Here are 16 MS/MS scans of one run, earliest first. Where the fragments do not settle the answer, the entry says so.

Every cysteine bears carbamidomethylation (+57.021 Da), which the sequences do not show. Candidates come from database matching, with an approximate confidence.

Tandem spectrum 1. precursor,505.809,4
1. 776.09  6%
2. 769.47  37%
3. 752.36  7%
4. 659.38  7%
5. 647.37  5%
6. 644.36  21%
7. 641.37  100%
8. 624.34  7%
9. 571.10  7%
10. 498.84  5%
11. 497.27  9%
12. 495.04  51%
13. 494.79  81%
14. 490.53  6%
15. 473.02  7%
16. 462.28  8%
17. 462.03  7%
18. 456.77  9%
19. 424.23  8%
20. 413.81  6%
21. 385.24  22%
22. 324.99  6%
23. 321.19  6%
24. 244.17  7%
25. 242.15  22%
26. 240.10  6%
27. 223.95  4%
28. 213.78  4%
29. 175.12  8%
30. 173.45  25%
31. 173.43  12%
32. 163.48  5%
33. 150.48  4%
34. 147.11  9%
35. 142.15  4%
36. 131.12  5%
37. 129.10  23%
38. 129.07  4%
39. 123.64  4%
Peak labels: -
Proposed sequence: no reliable match
Measured neutral mass: 2019.207 Da

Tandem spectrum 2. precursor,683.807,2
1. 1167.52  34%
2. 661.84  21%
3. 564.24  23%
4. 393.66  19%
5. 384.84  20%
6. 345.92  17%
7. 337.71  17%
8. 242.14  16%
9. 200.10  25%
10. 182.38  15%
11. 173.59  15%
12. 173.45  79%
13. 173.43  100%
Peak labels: 564.24 -> y4, 1167.52 -> y9, 200.10 -> b2 +AQ
Proposed sequence: AQEAFQQCEQK
Certainty: about even
Measured neutral mass: 1365.599 Da

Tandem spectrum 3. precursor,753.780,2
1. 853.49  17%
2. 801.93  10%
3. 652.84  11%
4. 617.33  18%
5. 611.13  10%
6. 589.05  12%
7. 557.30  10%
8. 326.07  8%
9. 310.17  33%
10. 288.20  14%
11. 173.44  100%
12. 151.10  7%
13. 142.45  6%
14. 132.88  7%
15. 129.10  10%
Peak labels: -
Proposed sequence: none found
Measured neutral mass: 1505.545 Da

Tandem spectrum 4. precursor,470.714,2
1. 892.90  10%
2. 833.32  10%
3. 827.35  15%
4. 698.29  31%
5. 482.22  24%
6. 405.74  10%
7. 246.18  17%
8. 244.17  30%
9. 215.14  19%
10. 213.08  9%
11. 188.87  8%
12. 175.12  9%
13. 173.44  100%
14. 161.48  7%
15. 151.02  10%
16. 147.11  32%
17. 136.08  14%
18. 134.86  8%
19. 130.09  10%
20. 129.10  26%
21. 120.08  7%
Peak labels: 175.12 -> y1 +R, 482.22 -> y3 +CF, 698.29 -> y5 +TD, 827.35 -> y6 +E, 215.14 -> a2, 120.08 -> imm. F
Proposed sequence: LETDCFR
Certainty: highly likely
Molecular formula: C39H61N11O14S
Theoretical neutral mass: 939.4120 Da
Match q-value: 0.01
Measured neutral mass: 939.413 Da

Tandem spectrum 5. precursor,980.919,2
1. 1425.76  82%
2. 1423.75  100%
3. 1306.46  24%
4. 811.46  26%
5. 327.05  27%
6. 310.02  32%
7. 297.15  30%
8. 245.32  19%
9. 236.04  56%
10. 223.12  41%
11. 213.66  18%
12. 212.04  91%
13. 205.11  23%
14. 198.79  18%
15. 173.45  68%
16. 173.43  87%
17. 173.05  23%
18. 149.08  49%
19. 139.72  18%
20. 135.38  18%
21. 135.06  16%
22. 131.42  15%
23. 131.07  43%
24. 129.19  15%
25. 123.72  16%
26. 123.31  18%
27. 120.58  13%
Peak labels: -
Proposed sequence: unassigned
Measured neutral mass: 1959.823 Da

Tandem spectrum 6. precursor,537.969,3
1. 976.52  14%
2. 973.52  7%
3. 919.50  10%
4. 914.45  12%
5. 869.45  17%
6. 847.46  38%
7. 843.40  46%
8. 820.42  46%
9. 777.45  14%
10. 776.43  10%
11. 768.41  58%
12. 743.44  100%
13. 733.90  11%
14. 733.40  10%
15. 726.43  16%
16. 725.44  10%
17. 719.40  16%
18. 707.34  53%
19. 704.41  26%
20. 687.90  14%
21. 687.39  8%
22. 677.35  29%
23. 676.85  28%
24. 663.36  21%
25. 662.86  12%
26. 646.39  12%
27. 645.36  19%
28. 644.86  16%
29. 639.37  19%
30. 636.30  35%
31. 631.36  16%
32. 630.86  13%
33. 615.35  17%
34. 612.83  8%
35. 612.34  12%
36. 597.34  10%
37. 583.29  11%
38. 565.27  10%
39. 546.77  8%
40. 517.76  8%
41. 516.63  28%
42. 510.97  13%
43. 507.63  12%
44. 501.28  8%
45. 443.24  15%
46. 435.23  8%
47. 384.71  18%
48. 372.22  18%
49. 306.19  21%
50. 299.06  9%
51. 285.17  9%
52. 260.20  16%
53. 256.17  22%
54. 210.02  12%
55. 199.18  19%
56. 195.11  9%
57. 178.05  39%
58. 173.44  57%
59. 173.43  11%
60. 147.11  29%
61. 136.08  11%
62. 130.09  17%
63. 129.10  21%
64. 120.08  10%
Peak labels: -
Proposed sequence: unidentified
Measured neutral mass: 1610.885 Da

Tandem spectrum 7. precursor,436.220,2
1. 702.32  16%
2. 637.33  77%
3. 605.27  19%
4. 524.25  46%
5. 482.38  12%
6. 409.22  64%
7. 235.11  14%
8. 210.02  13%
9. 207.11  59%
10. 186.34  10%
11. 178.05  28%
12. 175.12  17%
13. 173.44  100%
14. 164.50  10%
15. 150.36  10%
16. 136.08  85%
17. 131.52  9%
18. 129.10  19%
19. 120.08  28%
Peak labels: 175.12 -> y1 +R, 409.22 -> y3 +SF, 524.25 -> y4 +D, 637.33 -> y5 +I, 235.11 -> b2 +AY, 207.11 -> a2, 120.08 -> imm. F, 136.08 -> imm. Y
Proposed sequence: AYIDSFR
Certainty: about even
Next best: FSLDSFR (less likely)
The fragments do not clearly separate these candidates.
Measured neutral mass: 870.425 Da

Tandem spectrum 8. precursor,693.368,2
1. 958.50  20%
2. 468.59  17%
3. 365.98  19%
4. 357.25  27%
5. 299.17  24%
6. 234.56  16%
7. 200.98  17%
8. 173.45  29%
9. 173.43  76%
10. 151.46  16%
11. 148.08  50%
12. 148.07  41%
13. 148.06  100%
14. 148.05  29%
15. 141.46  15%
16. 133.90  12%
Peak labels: 357.25 -> y3 +PLK, 958.50 -> y9, 299.17 -> b3 +NLA
Proposed sequence: NLAELQGSSEPLK
Certainty: about even
Measured neutral mass: 1384.721 Da

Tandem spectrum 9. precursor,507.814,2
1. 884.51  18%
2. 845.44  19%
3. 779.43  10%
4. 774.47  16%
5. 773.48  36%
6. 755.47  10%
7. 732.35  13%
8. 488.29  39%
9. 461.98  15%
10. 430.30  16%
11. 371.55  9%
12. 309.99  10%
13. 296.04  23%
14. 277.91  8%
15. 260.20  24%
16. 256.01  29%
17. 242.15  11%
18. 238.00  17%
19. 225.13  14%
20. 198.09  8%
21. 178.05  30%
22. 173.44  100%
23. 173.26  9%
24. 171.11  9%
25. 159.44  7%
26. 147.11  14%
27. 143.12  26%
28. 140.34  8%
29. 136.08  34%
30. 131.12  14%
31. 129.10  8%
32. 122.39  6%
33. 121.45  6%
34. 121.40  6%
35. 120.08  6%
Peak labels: 147.11 -> y1 +K, 260.20 -> y2 +L, 430.30 -> y4 +GI, 773.48 -> y7 +ETI, 242.15 -> b2 +LQ, 129.10 -> y1-H2O, 755.47 -> y7-H2O, 884.51 -> y8-NH3, 225.13 -> b2-NH3
Proposed sequence: LQETIGILK
Certainty: highly likely
Molecular formula: C46H83N11O14
Theoretical neutral mass: 1013.6121 Da
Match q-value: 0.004
Measured neutral mass: 1013.613 Da

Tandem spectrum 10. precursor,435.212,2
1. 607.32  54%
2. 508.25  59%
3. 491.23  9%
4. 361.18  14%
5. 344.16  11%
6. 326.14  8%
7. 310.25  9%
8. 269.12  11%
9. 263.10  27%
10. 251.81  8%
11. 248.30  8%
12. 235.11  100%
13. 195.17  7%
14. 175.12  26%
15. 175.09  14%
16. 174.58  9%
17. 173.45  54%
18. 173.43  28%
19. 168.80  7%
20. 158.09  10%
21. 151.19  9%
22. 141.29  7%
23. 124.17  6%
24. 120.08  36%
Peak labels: 175.12 -> y1 +R, 361.18 -> y3 +GE, 508.25 -> y4 +F, 607.32 -> y5 +V, 263.10 -> b2 +DF, 158.09 -> y1-NH3, 344.16 -> b3-H2O, 491.23 -> b4-H2O, 235.11 -> a2, 120.08 -> imm. F
Proposed sequence: DFVFGER
Certainty: more likely than not
Measured neutral mass: 868.409 Da

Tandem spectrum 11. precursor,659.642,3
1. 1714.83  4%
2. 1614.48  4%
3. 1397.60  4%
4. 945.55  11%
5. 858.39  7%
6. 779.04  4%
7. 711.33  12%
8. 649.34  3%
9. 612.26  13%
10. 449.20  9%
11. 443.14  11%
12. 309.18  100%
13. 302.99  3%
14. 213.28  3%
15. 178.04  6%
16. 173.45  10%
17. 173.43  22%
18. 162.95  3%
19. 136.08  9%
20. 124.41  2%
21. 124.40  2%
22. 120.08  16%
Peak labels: -
Proposed sequence: no reliable match
Measured neutral mass: 1975.904 Da

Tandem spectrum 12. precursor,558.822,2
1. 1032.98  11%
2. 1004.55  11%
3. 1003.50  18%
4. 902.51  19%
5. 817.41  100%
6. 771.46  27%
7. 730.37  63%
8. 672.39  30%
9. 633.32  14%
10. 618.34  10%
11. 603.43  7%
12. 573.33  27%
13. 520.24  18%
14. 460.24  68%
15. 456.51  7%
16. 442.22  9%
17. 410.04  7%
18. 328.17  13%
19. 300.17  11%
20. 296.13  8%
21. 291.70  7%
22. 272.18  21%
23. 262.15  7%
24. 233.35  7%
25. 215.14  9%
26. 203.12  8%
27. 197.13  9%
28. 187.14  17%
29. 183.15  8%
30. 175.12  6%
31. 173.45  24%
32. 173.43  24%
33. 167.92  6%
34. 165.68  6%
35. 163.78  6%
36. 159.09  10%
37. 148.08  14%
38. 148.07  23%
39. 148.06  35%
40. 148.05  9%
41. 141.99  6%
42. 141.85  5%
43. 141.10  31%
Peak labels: 460.24 -> y4, 573.33 -> y5 +L, 672.39 -> y6 +V, 771.46 -> y7 +V, 902.51 -> y8 +M, 215.14 -> b2 +LT, 442.22 -> y4-H2O, 197.13 -> b2-H2O, 328.17 -> b3-H2O, 187.14 -> a2
Proposed sequence: LTMVVLPSEK
Certainty: highly likely
Molecular formula: C50H89N11O15S
Theoretical neutral mass: 1115.6260 Da
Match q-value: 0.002
Measured neutral mass: 1115.629 Da
Likely co-fragmented peptide: IWSPLEESR, 2+, precursor 558.79. Ions: 262.15 -> y2, 300.17 -> b2, 520.24 -> y4, 633.32 -> y5, 730.37 -> y6, 817.41 -> y7

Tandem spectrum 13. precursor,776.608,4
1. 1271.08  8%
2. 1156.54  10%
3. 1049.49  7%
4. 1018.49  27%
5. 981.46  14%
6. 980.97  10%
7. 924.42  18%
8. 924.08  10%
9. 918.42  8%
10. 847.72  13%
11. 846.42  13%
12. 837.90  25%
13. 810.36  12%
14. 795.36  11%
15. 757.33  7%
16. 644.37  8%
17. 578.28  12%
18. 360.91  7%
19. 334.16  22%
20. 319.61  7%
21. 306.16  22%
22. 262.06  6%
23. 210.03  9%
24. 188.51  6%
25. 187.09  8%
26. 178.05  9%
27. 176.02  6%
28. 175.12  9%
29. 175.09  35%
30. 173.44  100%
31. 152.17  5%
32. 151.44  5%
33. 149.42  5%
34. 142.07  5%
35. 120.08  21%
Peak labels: -
Proposed sequence: none found
Measured neutral mass: 3102.403 Da

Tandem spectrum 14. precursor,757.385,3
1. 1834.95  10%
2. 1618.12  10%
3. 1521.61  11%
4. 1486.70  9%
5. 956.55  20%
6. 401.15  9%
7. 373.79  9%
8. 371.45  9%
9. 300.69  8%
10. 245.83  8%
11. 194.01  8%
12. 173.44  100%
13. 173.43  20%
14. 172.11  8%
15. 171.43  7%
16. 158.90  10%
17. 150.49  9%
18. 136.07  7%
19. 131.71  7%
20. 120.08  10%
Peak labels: -
Proposed sequence: no peptide assigned
Measured neutral mass: 2269.133 Da

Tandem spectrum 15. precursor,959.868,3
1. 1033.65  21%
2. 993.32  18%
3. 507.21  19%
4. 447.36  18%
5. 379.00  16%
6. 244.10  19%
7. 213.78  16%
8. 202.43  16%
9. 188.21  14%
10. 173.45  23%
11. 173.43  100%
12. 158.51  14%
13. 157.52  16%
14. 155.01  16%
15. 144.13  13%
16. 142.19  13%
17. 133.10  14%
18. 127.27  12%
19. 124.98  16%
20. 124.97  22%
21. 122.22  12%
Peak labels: -
Proposed sequence: no peptide assigned
Measured neutral mass: 2876.582 Da

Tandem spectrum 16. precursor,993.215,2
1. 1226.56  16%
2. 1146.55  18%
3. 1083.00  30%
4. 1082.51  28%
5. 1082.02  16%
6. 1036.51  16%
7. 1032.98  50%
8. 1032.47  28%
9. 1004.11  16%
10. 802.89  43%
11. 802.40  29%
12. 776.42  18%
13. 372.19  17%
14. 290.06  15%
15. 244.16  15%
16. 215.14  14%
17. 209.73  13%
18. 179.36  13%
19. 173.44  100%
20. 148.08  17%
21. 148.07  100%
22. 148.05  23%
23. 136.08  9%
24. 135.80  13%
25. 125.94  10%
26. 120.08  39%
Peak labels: -
Proposed sequence: no confident match
Measured neutral mass: 1984.415 Da

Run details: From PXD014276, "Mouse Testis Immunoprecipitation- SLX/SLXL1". Taxon: Mus musculus. Immunoprecipitation of SLX/SLXL1 from mouse testis lysate followed by mass spectrometry. Testes from wild type, Slx knockout, Slxl1 knockout and double knockout males were compared to identify interacting proteins. Recorded for this sample: material: testis lysate; treatment: SLX/SLXL1 antibody immunoprecipitation. Cleavage enzyme: trypsin. These are HCD spectra.